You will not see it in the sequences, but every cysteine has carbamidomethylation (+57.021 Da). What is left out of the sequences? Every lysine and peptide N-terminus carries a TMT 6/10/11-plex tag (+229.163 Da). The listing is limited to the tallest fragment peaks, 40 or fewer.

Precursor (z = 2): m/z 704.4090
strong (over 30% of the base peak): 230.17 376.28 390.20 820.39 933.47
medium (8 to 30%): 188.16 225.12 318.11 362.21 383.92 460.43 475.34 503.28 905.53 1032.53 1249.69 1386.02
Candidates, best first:
- CIMGELVK, probability 99%
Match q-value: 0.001; Protein: Mitogen-activated protein kinase 9 (MAPK9, P45984); Protein positions: 213-220; Organism: Homo sapiens; Measured neutral mass: 1406.803 Da; Specificity: one end was not made by the enzyme
Peak identities: whole tag at 230.17, int MGE at 318.11, a1 at 362.21, y1 at 376.28, b1 at 390.20, y2 at 475.34, b2 at 503.28, b5 at 820.39, y6 at 905.53, b6 at 933.47, b7 at 1032.53

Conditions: Species: Homo sapiens. The sample: material: lysate mix of HEK293, K-562, HepG2 cells and placenta; method: kinobeads pull-down, TMT labelled. The protease here was trypsin.